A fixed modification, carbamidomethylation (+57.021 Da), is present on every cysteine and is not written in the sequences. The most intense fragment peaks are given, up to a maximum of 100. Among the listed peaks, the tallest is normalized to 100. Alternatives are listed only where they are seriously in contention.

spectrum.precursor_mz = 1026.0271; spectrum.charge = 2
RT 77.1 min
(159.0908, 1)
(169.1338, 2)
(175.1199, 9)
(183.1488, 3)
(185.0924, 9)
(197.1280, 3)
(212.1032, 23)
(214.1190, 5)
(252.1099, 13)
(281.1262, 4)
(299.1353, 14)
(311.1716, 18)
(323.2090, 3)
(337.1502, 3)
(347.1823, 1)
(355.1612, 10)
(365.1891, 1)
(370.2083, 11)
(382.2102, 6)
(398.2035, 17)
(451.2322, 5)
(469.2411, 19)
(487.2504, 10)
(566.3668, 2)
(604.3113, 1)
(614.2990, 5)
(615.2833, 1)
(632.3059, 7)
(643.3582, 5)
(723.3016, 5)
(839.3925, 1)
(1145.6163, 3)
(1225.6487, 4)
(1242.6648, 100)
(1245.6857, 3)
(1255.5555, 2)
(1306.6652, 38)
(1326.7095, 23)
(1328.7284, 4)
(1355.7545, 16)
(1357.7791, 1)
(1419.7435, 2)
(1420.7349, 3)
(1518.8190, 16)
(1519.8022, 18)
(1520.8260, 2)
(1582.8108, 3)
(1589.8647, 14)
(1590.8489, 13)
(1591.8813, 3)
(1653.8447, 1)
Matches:
  SPNVAYLPGGQSM[Oxidation]LFALNR	90%
Modified residues: oxidation on M13 | Molecular formula: C91H143N25O27S | Backbone bonds with an ion: 7 of 18 | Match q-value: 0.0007 | Source protein: Prohibitin-3, mitochondrial (PHB3, O04331) | Position in protein: 259-277 | Protein's organism: Arabidopsis thaliana | Neutral mass: 2050.040 Da
Peak annotations: 175.1199 -> y1 +R, 1306.6652 -> y12, 1419.7435 -> y13 +L, 1582.8108 -> y14 +Y, 1653.8447 -> y15 +A, 185.0924 -> b2 +SP, 299.1353 -> b3 +N, 398.2035 -> b4 +V, 469.2411 -> b5 +A, 632.3059 -> b6 +Y, 1242.6648 -> y12-CH4SO, 1355.7545 -> y13-CH4SO, 1518.8190 -> y14-CH4SO, 281.1262 -> b3-H2O, 451.2322 -> b5-H2O, 614.2990 -> b6-H2O, 615.2833 -> b6-NH3, 370.2083 -> a4, 604.3113 -> a6, 212.1032 -> int. PGG, 311.1716 -> int. PNV, 382.2102 -> int. PNVA, 1420.7349 -> y13 M+1

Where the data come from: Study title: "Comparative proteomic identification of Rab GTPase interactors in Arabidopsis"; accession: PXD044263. Origin (species): Arabidopsis thaliana. The sample: strain: Col-0; material: roots; treatment: naphthyl acetic acid; dose: 5 µM; time: 3 days after treatment (17 days growth); medium: 0.3x Murashige and Skoog, 1% sucrose, liquid; extract: anti-GFP co-immunoprecipitation of crosslinked microsomes. Proteolysis: trypsin. Instrument for these spectra: Q Exactive.